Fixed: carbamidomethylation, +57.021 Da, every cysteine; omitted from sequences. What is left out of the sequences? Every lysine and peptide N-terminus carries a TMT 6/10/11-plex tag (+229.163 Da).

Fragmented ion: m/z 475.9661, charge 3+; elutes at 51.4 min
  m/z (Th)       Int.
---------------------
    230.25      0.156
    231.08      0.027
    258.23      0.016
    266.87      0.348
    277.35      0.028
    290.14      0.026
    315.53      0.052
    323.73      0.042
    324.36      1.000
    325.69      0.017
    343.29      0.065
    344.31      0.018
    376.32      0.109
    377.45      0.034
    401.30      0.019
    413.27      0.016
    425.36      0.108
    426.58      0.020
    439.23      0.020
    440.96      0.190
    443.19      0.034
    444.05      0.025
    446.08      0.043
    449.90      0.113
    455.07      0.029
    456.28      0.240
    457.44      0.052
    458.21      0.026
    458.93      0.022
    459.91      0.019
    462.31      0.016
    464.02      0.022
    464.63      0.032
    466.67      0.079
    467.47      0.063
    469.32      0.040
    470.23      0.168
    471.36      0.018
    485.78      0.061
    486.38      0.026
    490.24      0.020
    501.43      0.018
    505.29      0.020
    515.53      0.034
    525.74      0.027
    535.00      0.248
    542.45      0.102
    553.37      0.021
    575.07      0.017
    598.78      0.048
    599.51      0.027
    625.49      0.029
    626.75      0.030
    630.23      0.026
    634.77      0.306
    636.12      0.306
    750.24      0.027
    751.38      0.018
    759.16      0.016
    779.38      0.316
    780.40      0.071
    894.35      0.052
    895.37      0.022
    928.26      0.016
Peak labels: 324.36: y6+++ or y3++ | 266.87: y2++ | 779.38: b5 | 456.28: b2 | 470.23: p-H2O+++ | 376.32: y1 | 542.45: y7++ | 780.40: b5 iso1 | 343.29: b1 | 485.78: y6++ | 894.35: b6 | 457.44: b2 iso1 | 377.45: y1 iso1 | 525.74: b7++ | 895.37: b6 iso1 | 553.37: b3
Best hit: ILPPEDRK
How sure: 0.99
Alternative assignments: nothing close
Chemical formula: C59[13C]8H114N14[15N]2O17 | Monoisotopic mass: 1424.8757 Da | Mass error: +0.5 ppm | From protein: NADH dehydrogenase [ubiquinone] 1 alpha subcomplex assembly factor 4 (Ndufaf4, Q9D1H6) | Protein positions: 161-168 | Precursor neutral mass: 1424.876 Da

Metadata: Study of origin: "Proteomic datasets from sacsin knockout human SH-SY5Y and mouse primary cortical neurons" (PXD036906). The sample originates from Mus musculus. Digested with trypsin. Peptides were fragmented with CID. Expect fragment mass errors of up to 0.5 m/z.